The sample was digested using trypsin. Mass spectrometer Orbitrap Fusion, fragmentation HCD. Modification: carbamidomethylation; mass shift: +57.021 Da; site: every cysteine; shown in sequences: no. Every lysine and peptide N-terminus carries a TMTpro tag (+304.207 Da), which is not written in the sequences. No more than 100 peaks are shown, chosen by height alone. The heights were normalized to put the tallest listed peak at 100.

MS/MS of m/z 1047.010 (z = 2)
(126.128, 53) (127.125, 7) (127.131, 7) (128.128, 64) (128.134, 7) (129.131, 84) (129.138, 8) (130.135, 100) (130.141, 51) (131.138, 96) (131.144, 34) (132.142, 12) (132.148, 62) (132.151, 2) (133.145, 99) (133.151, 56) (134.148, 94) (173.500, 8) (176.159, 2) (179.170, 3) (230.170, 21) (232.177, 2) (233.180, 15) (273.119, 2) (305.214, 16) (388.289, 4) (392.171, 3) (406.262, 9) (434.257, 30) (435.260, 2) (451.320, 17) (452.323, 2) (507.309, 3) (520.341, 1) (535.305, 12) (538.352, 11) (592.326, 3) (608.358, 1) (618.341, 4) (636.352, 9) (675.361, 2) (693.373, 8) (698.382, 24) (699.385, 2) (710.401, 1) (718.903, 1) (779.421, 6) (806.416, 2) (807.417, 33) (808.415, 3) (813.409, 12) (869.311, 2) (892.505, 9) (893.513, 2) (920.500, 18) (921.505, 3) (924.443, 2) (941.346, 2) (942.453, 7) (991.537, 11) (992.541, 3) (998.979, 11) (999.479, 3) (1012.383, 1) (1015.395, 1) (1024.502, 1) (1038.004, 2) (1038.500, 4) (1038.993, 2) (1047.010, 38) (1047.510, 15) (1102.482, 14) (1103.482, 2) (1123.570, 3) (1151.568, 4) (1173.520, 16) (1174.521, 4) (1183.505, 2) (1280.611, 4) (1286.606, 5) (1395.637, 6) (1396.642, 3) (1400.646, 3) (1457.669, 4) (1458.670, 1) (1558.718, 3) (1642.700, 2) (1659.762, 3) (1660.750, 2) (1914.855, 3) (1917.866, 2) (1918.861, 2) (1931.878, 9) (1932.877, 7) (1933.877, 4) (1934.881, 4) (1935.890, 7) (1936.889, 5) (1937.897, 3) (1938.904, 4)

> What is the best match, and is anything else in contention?
- ETTGNIACEDCSK 99%

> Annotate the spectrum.
451.320: y1
538.352: y2
698.382: y3
813.409: y4
942.453: y5
1102.482: y6
1173.520: y7
1286.606: y8
1400.646: y9
1457.669: y10
1558.718: y11
1659.762: y12
434.257: b1
535.305: b2
636.352: b3
693.373: b4
807.417: b5
920.500: b6
991.537: b7
1151.568: b8
1280.611: b9
1395.637: b10
1642.700: b12
520.341: y2-H2O
924.443: y5-H2O
618.341: b3-H2O
675.361: b4-H2O
406.262: a1
507.309: a2
608.358: a3
779.421: a5
892.505: a6
1123.570: a8
1038.004: precursor-H2O++
1038.500: precursor-NH3++
1047.010: precursor++
273.119: TGN internal
305.214: tag ion
126.128: tag reporter
127.125: tag reporter
127.131: tag reporter
128.128: tag reporter
128.134: tag reporter
129.131: tag reporter
129.138: tag reporter
130.135: tag reporter
130.141: tag reporter
131.138: tag reporter
131.144: tag reporter
132.142: tag reporter
132.148: tag reporter
132.151: tag reporter
133.145: tag reporter
133.151: tag reporter
134.148: tag reporter
435.260: b1 13C
452.323: y1 13C
699.385: y3 13C
808.415: b5 13C
893.513: a6 13C
921.505: b6 13C
992.541: b7 13C
1038.993: precursor-NH3++ 13C
1047.510: precursor++ 13C
1103.482: y6 13C
1174.521: y7 13C
1396.642: b10 13C
1458.670: y10 13C